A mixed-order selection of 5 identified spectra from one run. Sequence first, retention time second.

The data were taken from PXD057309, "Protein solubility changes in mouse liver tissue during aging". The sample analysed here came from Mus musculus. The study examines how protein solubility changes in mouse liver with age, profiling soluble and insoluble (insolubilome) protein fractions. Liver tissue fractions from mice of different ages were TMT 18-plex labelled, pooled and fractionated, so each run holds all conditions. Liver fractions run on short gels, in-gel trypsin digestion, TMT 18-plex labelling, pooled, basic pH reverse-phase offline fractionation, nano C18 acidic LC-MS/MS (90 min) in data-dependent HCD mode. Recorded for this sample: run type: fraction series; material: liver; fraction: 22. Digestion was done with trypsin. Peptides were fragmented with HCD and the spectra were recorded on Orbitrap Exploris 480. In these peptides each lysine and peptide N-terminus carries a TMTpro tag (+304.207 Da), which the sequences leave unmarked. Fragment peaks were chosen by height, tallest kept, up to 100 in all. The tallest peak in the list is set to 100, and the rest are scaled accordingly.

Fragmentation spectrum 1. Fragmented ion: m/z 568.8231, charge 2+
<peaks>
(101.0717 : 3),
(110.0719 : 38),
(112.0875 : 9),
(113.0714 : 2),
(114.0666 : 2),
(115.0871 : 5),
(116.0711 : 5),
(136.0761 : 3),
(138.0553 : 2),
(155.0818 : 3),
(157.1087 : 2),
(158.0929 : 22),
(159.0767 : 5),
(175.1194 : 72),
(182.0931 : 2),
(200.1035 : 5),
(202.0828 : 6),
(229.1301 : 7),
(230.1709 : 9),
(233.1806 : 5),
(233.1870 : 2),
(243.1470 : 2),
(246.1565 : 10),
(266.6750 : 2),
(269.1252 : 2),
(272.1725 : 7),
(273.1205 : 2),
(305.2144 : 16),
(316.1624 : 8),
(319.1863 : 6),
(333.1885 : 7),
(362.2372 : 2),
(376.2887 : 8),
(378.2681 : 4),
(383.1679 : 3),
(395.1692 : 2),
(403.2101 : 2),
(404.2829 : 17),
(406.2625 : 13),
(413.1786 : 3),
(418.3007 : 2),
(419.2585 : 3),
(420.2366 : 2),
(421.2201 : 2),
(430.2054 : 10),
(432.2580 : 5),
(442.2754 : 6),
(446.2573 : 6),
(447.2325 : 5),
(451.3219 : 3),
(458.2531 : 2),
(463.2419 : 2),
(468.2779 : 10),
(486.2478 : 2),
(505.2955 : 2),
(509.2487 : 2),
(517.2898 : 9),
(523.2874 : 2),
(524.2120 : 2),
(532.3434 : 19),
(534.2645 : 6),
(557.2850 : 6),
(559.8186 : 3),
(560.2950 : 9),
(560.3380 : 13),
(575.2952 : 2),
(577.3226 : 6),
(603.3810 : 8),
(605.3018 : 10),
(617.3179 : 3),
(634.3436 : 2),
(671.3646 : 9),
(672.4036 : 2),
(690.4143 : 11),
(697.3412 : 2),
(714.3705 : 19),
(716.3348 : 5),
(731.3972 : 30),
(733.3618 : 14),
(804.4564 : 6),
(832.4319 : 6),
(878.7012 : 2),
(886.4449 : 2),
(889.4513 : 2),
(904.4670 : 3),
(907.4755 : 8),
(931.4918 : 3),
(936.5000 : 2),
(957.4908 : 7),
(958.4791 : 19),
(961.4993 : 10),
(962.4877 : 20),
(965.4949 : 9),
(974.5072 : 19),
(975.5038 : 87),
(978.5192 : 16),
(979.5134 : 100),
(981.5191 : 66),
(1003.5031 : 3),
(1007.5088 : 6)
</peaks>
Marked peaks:
mz,ion
175.1194,y1
246.1565,y2
333.1885,y3
447.2325,y4
534.2645,y5
605.3018,y6
733.3618,y7
404.2829,b1
532.3434,b2
603.3810,b3
690.4143,b4
804.4564,b5
157.1087,y1-H2O
158.0929,y1-NH3
229.1301,y2-NH3
316.1624,y3-NH3
430.2054,y4-NH3
716.3348,y7-NH3
672.4036,b4-H2O
376.2887,a1
559.8186,prec-H2O^2+
273.1205,ASN internal
101.0717,imm(Q)
112.0875,imm(R-NH3)
305.2144,intact tag
ID: VQASNSAR
Chance of being right: 99%
Retention time: 8.5 min

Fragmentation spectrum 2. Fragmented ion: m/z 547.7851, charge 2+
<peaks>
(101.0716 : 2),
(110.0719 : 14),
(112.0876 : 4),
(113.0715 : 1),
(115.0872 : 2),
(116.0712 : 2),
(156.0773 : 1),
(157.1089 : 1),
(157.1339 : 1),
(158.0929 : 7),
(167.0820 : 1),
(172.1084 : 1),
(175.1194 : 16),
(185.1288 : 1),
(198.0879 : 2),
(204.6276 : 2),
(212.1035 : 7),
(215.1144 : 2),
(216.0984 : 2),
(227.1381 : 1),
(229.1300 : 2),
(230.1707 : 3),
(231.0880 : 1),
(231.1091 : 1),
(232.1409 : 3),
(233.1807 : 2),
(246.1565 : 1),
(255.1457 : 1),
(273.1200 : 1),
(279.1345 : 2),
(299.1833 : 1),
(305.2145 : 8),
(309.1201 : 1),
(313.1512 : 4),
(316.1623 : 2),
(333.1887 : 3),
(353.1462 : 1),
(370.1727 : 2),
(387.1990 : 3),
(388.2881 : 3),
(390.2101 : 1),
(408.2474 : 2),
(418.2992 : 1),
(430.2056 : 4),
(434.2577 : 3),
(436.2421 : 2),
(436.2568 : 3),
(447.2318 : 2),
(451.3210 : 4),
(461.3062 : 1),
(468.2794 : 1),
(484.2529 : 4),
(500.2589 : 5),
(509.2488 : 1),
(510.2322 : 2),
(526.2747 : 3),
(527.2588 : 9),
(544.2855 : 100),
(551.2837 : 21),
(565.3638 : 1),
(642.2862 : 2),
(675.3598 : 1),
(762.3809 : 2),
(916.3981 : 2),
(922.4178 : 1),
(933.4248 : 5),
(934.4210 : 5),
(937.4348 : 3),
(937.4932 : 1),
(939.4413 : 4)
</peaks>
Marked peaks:
mz,ion
175.1194,y1
232.1409,y2
333.1887,y3
447.2318,y4
544.2855,y5
436.2568,b1
551.2837,b2
762.3809,b4
157.1089,y1-H2O
158.0929,y1-NH3
215.1144,y2-NH3
316.1623,y3-NH3
430.2056,y4-NH3
526.2747,y5-H2O
527.2588,y5-NH3
642.2862,y6-NH3
198.0879,NT-H2O internal
212.1035,PN internal
216.0984,NT internal
273.1200,NTG internal
313.1512,PNT internal
370.1727,PNTG internal
112.0876,imm(R-NH3)
305.2145,intact tag
ID: MDPNTGR
Chance of being right: 99%
Retention time: 9.5 min

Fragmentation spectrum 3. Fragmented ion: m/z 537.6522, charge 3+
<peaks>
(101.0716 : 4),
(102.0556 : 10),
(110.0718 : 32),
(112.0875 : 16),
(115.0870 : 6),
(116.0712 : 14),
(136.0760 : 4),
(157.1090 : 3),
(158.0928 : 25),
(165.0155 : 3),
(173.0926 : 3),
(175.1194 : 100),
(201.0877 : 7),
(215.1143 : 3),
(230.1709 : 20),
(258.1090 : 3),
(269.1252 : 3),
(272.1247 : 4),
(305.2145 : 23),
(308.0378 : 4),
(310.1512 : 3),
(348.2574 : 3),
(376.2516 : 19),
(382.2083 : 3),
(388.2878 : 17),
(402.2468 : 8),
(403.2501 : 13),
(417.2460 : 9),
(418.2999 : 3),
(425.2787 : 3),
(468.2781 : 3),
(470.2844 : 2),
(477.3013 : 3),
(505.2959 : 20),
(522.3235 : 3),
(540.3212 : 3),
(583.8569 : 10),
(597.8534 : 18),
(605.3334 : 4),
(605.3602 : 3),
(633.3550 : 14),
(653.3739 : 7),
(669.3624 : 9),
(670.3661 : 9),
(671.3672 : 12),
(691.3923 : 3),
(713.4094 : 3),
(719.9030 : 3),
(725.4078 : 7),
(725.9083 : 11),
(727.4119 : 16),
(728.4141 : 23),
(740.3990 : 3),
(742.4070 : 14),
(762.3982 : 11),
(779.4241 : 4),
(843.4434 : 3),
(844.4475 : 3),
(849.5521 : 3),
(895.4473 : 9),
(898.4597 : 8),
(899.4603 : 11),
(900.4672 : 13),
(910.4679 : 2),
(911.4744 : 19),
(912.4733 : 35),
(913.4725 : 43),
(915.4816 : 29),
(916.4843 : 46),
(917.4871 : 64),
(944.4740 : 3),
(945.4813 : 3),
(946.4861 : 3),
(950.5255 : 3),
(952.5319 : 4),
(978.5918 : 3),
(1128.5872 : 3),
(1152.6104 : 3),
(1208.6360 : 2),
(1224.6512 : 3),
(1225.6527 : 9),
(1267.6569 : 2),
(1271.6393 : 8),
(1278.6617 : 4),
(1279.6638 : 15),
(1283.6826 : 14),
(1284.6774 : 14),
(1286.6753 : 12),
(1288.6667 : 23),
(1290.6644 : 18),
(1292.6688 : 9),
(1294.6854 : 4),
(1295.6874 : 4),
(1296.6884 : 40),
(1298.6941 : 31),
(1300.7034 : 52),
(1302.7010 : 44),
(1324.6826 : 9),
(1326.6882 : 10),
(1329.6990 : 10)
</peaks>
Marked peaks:
mz,ion
175.1194,y1
417.2460,y3
849.5521,y4
425.2787,y4^2+
978.5918,y5
376.2516,b1
505.2959,b2
633.3550,b3
762.3982,b4
597.8534,b5^2+
157.1090,y1-H2O
158.0928,y1-NH3
348.2574,a1
477.3013,a2
605.3602,a3
101.0716,imm(Q)
102.0556,imm(E)
112.0875,imm(R-NH3)
305.2145,intact tag
ID: AEQEKLER
Chance of being right: 99%
Retention time: 11.5 min

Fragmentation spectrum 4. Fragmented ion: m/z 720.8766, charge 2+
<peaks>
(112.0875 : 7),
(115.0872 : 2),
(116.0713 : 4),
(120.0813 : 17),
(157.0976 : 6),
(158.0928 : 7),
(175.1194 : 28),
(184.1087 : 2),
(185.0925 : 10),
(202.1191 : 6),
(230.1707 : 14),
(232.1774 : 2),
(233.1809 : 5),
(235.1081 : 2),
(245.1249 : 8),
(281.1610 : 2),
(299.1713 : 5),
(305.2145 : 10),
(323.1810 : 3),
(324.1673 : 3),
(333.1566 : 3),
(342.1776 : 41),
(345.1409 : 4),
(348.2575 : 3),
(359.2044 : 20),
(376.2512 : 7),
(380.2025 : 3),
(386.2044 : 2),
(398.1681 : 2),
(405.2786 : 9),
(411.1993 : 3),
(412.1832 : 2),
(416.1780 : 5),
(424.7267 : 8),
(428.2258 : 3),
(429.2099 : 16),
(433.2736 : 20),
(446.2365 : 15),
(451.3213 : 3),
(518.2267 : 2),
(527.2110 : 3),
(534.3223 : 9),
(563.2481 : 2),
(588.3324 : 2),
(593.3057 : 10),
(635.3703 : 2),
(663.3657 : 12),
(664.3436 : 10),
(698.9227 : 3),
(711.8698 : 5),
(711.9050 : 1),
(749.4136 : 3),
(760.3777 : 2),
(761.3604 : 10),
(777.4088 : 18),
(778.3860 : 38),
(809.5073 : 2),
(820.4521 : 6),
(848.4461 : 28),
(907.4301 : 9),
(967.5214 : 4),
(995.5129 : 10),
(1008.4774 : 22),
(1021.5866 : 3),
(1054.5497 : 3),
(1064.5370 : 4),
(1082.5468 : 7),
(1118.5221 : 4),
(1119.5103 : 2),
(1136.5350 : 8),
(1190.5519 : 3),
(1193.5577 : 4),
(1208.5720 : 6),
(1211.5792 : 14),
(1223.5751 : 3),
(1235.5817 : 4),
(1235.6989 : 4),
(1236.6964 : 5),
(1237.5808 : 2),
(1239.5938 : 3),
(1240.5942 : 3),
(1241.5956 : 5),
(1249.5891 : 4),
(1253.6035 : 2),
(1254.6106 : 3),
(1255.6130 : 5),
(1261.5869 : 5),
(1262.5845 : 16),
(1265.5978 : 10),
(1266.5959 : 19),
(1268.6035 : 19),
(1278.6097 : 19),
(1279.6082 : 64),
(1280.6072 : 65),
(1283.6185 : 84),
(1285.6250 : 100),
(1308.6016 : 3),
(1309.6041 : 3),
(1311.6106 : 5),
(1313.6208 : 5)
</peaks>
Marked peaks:
mz,ion
175.1194,y1
359.2044,y3
446.2365,y4
593.3057,y5
664.3436,y6
778.3860,y7
907.4301,y8
1008.4774,y9
433.2736,b1
534.3223,b2
663.3657,b3
777.4088,b4
848.4461,b5
995.5129,b6
1082.5468,b7
158.0928,y1-NH3
245.1249,y2-NH3
342.1776,y3-NH3
428.2258,y4-H2O
429.2099,y4-NH3
761.3604,y7-NH3
760.3777,b4-NH3
1064.5370,b7-H2O
405.2786,a1
635.3703,a3
749.4136,a4
820.4521,a5
967.5214,a6
1054.5497,a7
711.8698,prec-H2O^2+
333.1566,NAF internal
345.1409,TEN internal
416.1780,TENA internal
112.0875,imm(R-NH3)
120.0813,imm(F)
305.2145,intact tag
ID: QTENAFSPSR
Chance of being right: 99%
Retention time: 12.0 min

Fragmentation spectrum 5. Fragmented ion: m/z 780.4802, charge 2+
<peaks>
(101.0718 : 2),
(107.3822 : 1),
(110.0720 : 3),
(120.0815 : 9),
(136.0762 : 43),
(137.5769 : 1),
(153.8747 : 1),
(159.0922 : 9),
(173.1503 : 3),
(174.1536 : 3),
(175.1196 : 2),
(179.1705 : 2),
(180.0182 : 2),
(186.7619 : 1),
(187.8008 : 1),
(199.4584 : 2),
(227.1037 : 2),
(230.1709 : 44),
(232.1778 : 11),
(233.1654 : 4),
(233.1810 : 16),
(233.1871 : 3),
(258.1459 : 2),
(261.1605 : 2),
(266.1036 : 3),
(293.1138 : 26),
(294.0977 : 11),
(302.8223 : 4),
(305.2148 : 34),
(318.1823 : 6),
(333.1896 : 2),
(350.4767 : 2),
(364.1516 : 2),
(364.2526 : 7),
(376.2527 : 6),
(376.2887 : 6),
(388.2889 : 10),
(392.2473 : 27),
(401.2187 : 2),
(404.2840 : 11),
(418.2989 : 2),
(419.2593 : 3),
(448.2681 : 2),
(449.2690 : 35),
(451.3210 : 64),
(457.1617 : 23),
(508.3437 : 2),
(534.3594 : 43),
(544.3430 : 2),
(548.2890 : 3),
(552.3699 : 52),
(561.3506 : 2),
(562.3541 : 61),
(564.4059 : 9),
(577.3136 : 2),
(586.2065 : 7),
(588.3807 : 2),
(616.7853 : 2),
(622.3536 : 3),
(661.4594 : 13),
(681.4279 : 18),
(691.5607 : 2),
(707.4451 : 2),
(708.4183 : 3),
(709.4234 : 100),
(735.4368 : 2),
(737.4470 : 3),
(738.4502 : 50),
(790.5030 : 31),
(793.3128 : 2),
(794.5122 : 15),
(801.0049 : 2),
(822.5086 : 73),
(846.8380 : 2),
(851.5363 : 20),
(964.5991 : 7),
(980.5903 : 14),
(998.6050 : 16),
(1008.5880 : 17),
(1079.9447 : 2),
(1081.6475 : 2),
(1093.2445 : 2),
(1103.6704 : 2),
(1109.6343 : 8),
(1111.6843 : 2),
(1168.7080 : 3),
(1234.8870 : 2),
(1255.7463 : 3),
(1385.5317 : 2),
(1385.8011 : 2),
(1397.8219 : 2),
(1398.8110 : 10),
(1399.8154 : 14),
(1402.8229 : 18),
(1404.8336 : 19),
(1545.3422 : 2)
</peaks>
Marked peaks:
mz,ion
451.3210,y1
552.3699,y2
738.4502,y3
851.5363,y4
998.6050,y5
1111.6843,y6
1168.7080,y7
392.2473,b1
449.2690,b2
562.3541,b3
709.4234,b4
822.5086,b5
1008.5880,b6
1109.6343,b7
980.5903,y5-H2O
544.3430,b3-H2O
364.2526,a1
534.3594,a3
681.4279,a4
794.5122,a5
1081.6475,a7
233.1654,IF-CO internal
261.1605,IF internal
318.1823,GIF internal
401.2187,LWT internal
548.2890,FLWT internal
120.0815,imm(F)
159.0922,imm(W)
305.2148,intact tag
ID: SGIFLWTK
Chance of being right: 99%
Retention time: 66.8 min